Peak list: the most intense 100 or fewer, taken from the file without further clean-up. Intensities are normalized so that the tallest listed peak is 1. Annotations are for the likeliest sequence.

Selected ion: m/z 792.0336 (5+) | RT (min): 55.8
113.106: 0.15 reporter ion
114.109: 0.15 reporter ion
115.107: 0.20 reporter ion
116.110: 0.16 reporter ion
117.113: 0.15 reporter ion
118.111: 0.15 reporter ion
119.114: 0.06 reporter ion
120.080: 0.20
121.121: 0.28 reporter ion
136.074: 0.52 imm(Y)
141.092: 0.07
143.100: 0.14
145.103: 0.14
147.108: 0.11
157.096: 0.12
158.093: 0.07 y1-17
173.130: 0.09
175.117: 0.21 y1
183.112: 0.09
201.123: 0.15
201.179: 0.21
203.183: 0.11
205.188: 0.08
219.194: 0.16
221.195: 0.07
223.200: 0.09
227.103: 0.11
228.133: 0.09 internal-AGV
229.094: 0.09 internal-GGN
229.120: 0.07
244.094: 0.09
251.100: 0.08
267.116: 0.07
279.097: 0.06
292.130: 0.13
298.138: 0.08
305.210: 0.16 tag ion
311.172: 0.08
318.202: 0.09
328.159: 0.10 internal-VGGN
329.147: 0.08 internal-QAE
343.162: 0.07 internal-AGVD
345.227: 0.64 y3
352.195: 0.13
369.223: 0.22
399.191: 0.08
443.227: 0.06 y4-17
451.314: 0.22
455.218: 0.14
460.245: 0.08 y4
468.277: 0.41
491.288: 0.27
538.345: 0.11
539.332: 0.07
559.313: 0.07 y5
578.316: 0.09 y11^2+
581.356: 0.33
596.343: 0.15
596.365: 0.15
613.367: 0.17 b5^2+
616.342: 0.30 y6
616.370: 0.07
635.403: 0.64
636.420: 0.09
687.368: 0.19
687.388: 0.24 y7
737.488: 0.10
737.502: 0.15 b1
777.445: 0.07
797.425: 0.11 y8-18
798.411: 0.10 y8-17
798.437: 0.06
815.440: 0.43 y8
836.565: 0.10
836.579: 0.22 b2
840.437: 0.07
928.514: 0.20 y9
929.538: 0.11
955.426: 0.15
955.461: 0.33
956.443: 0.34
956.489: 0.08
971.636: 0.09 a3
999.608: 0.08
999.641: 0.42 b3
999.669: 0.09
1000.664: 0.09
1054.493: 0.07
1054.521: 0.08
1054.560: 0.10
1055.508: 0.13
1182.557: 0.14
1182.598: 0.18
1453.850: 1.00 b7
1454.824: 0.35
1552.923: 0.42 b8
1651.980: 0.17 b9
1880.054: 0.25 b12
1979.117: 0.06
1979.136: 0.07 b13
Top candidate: (itraq8)-K(itraq8)VYPELDVVGGNVVTMYQAENLIQAGVDGLR (confidence 0.99)
Modified residues: an iTRAQ 8-plex tag on the N-terminus and an iTRAQ 8-plex tag on K1
Formula: C162[13C]14H287N45[15N]2O53S
Precursor mass error: -0.6 ppm
Intensity explained: 48%
Bonds covered: 18 of 30
Precursor neutral mass: 3955.132 Da
Residues the ladder does not order: P4-E5, L6-D7, G10-N12, V14-E20, N21-L22, G29-L30

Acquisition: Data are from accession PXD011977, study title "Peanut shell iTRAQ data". This one is from Arachis hypogaea. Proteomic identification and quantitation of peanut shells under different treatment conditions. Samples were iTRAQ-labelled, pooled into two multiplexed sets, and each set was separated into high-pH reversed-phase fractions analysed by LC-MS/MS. Experimental condition: run type: fraction series; material: shell; extract: high-pH reversed-phase peptide fraction; itraq channels: mixed treatment conditions. Proteolysis was carried out with trypsin. The peptides were measured on TripleTOF 5600.